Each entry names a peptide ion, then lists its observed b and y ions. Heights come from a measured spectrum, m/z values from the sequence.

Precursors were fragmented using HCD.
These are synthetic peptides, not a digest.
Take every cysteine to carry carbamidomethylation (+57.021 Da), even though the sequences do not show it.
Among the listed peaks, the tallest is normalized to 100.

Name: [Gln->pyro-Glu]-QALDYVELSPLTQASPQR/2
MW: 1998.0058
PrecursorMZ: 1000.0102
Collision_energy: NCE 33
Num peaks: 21
175.119 6 y1
296.160 13 b3
400.230 29 y3
411.187 100 b4
487.262 18 y4
499.275 1 y9++
558.299 9 y5
574.251 60 b5
599.333 1 y11++
673.319 27 b6
686.358 7 y6
787.406 8 y7
802.362 10 b7
900.490 2 y8
915.446 2 b8
997.543 66 y9
1002.478 1 b9
1084.575 50 y10
1197.659 21 y11
1326.701 30 y12
1425.770 8 y13

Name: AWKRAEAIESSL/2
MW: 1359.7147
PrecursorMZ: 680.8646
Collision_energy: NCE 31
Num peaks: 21
132.102 26 y1
219.134 72 y2
258.124 24 b2
306.166 21 y3
371.703 7 b6++
407.222 20 b7++
435.209 7 y4
463.764 31 b8++
528.285 40 b9++
542.320 5 b4
571.801 34 b10++
613.357 5 b5
615.317 25 b11++
742.399 34 b6
813.437 53 b7
926.521 78 b8
975.511 10 y9
1055.563 100 b9
1103.605 16 y10
1142.595 31 b10
1229.627 8 b11

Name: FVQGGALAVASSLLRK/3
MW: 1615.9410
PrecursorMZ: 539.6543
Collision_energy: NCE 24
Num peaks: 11
247.144 18 b2
375.203 6 b3
472.798 3 y9++
529.340 1 y10++
593.369 4 y12++
621.880 41 y13++
685.909 100 y14++
703.446 1 y6
735.444 6 y15++
774.483 2 y7
873.552 1 y8

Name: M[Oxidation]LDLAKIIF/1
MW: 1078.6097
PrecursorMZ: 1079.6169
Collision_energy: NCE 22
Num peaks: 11
261.127 2 b2
376.154 3 b3
489.238 9 b4
520.349 12 y4
560.275 25 b5
591.386 5 y5
688.370 21 b6
704.471 6 y6
801.454 100 b7
819.497 2 y7
914.538 98 b8

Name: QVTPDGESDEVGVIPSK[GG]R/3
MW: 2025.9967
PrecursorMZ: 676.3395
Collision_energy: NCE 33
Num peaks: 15
175.119 6 y1
228.134 6 b2
301.174 12 y4++
329.182 6 b3
357.716 4 y5++
504.289 6 y3
601.342 100 y4
714.426 29 y5
813.494 6 y6
849.918 6 y15++
870.516 47 y7
929.385 4 b9
969.584 4 y8
1058.427 9 b10
1214.517 3 b12

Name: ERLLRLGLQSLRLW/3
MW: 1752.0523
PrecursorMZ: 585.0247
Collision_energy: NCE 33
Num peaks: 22
205.097 53 y1
286.151 22 b2
318.181 22 y2
334.714 28 b5++
401.732 3 y6++
419.767 3 b7++
474.282 9 y3
476.309 9 b8++
512.319 6 b4
540.338 22 b9++
583.854 28 b10++
587.366 22 y4
621.378 16 y10++
640.396 22 b11++
674.398 72 y5
677.919 31 y11++
718.446 3 b12++
734.462 100 y12++
802.457 53 y6
915.541 6 y7
972.562 12 y8
1085.647 6 y9

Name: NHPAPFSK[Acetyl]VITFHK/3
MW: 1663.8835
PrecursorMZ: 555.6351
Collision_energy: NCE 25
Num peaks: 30
147.113 4 y1
252.109 41 b2
259.130 2 b5++
284.172 4 y2
323.190 5 y5++
372.724 5 y6++
420.199 5 b4
431.240 5 y3
457.777 5 y7++
461.233 6 b8++
501.293 6 y8++
510.767 9 b9++
517.252 1 b5
532.288 13 y4
567.309 4 b10++
617.833 1 b11++
623.353 36 y10++
645.372 36 y5
658.872 5 y11++
664.320 12 b6
707.398 100 y12++
744.440 25 y6
751.352 6 b7
759.896 4 b13++
914.546 5 y7
921.458 14 b8
1001.578 6 y8
1020.526 7 b9
1148.646 1 y9
1245.699 5 y10